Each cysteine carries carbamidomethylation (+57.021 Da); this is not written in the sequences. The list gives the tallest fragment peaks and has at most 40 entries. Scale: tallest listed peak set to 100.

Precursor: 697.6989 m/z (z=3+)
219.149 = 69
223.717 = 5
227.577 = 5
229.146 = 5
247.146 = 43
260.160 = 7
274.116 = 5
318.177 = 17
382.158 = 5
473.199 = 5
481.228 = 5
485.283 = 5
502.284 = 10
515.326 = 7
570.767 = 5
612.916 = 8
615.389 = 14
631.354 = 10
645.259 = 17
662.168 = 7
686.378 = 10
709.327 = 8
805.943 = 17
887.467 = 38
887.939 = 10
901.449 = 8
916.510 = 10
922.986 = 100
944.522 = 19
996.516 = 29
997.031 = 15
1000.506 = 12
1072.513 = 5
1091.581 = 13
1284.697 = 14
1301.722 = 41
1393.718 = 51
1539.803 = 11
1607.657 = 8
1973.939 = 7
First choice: VFAYATHPIFSGNAIQNIK (firm)
Modified residues: none | Elemental formula: C98H147N25O26 | Precursor error: -9.6 ppm | Intensity explained: 69% | Precursor neutral mass: 2090.075 Da
Peaks accounted for:
  219.149 a2
  247.146 b2
  318.177 b3
  481.228 b4
  485.283 y4-NH3
  502.284 y4
  615.389 y5
  805.943 y15^2+
  887.467 b8
  922.986 y17^2+
  944.522 y9
  996.516 y18^2+
  997.031 y18^2+ iso1
  1000.506 b9
  1091.581 y10
  1284.697 y12-NH3
  1301.722 y12
  1539.803 y14

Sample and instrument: Sample organism: Klebsiella pneumoniae subsp. pneumoniae KP5-1. Proteins were cut into peptides with trypsin. The instrument in this experiment was TripleTOF 5600.